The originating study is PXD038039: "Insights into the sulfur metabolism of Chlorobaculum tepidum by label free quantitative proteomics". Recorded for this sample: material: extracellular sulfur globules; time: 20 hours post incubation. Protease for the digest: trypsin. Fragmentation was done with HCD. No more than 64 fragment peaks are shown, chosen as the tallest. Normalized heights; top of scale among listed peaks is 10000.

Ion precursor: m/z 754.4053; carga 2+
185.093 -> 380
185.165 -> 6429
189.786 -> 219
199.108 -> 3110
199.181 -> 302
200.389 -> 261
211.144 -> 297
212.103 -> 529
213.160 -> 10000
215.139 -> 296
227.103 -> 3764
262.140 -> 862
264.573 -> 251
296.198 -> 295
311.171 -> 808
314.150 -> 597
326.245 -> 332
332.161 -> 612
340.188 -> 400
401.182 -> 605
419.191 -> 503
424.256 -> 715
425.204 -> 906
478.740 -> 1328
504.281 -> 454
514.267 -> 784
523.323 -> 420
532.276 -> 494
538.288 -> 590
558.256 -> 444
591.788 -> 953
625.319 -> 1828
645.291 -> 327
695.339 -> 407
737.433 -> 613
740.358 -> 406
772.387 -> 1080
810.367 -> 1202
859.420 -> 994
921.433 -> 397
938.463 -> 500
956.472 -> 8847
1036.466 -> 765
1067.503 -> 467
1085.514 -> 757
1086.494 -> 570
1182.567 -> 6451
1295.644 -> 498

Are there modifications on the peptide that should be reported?
No.

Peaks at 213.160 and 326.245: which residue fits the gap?
Here the gap is 113.085, a match for leucine or isoleucine (L/I) with its residue mass of 113.084.

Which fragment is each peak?
y2 at 262.140, y3 at 425.204, y4 at 538.288, y5 at 625.319, y6 at 772.387, y7 at 859.420, y8 at 956.472, y8(2+) at 478.740, y9 at 1085.514, y10 at 1182.567, y10(2+) at 591.788, y11 at 1295.644, b2 at 213.160, b3 at 326.245, y8-H2O at 938.463, y9-H2O at 1067.503, a2 at 185.165, internal PS at 185.093, internal PE-CO at 199.108, internal IP at 211.144, internal PE at 227.103, internal PSF-H2O at 314.150, internal PSF at 332.161, internal IPE at 340.188, internal PSFS at 419.191, internal PSFSL at 532.276, internal PEPSF at 558.256, internal PEPSFS at 645.291, internal PSFSLY at 695.339

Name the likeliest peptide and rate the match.
#1 VLIPEPSFSLYDK (99%)

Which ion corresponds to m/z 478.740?
The peak at m/z 478.740 comes from y8(2+), that is, the last 8 residues (PSFSLYDK), charge 2+.

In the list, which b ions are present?
b2 and b3.

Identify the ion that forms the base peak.
m/z 213.160 is labelled b2, which refers to the first 2 residues (VL), charge 1+.

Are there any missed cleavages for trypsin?
No.